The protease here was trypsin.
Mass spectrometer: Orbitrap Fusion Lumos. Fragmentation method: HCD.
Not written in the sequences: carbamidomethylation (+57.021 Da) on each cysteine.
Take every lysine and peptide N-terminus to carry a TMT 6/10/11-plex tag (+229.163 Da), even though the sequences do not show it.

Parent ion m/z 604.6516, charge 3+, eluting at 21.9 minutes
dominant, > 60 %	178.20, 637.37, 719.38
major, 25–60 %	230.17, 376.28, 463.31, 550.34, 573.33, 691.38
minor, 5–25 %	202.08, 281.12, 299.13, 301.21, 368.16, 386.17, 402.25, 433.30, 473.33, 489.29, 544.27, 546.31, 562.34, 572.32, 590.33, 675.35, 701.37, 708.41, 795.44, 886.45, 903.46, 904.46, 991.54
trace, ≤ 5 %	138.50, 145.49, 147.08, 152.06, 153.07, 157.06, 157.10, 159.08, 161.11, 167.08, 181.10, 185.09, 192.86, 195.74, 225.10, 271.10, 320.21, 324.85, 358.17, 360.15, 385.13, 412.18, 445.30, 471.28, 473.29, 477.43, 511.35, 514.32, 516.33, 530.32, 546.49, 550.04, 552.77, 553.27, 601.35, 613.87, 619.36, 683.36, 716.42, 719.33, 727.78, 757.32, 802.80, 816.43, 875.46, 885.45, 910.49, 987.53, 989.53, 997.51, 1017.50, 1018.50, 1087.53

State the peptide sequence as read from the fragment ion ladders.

The precursor is at m/z 604.6516, its charge is 3+, and its neutral mass is 1810.933 Da.

Beginning at water plus a proton (19.018), read the y ions from the C-terminus:
y1 376.28: +357.26 = K(+229.16)
y2 463.31: +87.03 = S
y3 550.34: +87.03 = S
y4 637.37: +87.03 = S
y5 708.41: +71.04 = A
y6 795.44: +87.03 = S
Interval from the last y ion to the full peptide (MH+): 1016.50 = a stretch that the mass alone does not identify

The b series is read from the N-terminus and starts from a proton (1.007):
b1 301.21: +300.20 = A with the terminal +229.16
b2 402.25: +101.04 = T
b3 489.29: +87.04 = S
b4 590.33: +101.04 = T
b5 719.38: +129.05 = E
b6 816.43: +97.05 = P
b7 903.46: +87.03 = S
b8 1017.50: +114.04 = N

The peptide that matches is ATSTEPSNSASSSK, with a calculated mass of 1810.931 Da.

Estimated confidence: very high
Annotated peaks:
m/z 157.10: PS-CO internal
m/z 159.08: SA internal
m/z 167.08: PS-H2O internal
m/z 185.09: PS internal
m/z 202.08: SN internal
m/z 230.17: tag ion
m/z 281.12: PSN-H2O internal
m/z 299.13: PSN internal
m/z 301.21: b1
m/z 360.15: SNSA internal
m/z 376.28: y1
m/z 386.17: PSNS internal
m/z 402.25: b2
m/z 445.30: y2-H2O
m/z 463.31: y2
m/z 471.28: b3-H2O
m/z 489.29: b3
m/z 550.34: y3
m/z 562.34: a4
m/z 572.32: b4-H2O
m/z 590.33: b4
m/z 619.36: y4-H2O
m/z 637.37: y4
m/z 691.38: y5-NH3
m/z 701.37: b5-H2O
m/z 708.41: y5
m/z 719.38: b5
m/z 795.44: y6
m/z 816.43: b6
m/z 875.46: a7
m/z 885.45: b7-H2O
m/z 903.46: b7
m/z 1017.50: b8